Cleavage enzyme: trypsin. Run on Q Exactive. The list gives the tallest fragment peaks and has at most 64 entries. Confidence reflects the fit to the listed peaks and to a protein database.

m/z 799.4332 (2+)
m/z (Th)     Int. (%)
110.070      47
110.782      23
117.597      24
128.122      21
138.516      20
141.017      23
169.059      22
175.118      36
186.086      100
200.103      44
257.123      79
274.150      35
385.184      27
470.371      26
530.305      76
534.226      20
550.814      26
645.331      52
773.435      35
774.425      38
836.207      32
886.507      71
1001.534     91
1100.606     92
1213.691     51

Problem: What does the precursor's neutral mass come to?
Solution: M = (m/z − 1.00728) × 2 = 1596.852 Da.

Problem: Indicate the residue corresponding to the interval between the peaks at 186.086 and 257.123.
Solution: gap=71.037; residue=alanine (A); residue mass=71.037

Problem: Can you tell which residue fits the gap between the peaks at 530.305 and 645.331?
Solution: Observed difference: 115.026. Matching residue: aspartate (D). Residue mass: 115.027.

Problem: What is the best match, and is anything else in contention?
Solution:
- ANAQLVDIKDQLNR | 99%

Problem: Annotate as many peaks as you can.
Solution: 175.118: y1 | 530.305: y4 | 645.331: y5 | 773.435: y6 | 886.507: y7 | 1001.534: y8 | 1100.606: y9 | 550.814: y9^2+ | 1213.691: y10 | 186.086: b2 | 257.123: b3 | 385.184: b4 | 169.059: b2-NH3 | 200.103: int AQ

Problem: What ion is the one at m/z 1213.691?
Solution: What appears at m/z 1213.691 is y10, namely the last 10 residues (LVDIKDQLNR), charge 1+.

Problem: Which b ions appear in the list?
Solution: b2, b3 and b4.

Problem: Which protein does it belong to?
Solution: histidine kinase (NITMOv2_1163, A0A0K2G9Q6), residues 124 to 137.

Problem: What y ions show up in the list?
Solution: y1, y4, y5, y6, y7, y8, y9 and y10.